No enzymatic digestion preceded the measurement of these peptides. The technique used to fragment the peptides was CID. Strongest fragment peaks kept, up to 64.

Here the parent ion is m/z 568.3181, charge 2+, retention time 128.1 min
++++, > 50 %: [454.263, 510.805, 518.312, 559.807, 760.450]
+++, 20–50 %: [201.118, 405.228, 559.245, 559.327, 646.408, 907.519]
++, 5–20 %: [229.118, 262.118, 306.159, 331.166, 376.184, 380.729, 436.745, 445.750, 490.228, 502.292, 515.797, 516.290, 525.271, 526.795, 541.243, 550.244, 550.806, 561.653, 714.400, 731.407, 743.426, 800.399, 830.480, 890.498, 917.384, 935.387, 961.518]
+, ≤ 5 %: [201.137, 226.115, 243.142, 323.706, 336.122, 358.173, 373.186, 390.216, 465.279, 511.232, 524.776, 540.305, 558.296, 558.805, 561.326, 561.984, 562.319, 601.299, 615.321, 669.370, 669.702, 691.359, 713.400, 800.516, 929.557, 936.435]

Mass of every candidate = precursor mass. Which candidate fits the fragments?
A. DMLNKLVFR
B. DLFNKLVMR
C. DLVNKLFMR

Answer: B

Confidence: 99%
Peak labels: 229.12 is b2, 262.12 is FN internal, 306.16 is y2, 323.71 is y5++, 358.17 is b3-H2O, 376.18 is b3, 380.73 is y6++, 390.22 is FNK internal, 405.23 is y3, 445.75 is y7-NH3++, 454.26 is y7++, 490.23 is b4, 502.29 is y8-NH3++, 510.81 is y8++, 518.31 is y4, 559.81 is precursor-NH3++, 601.30 is b5-NH3, 646.41 is y5, 713.40 is b6-H2O, 731.41 is b6, 743.43 is y6-NH3, 760.45 is y6, 830.48 is b7, 890.50 is y7-NH3, 907.52 is y7, 961.52 is b8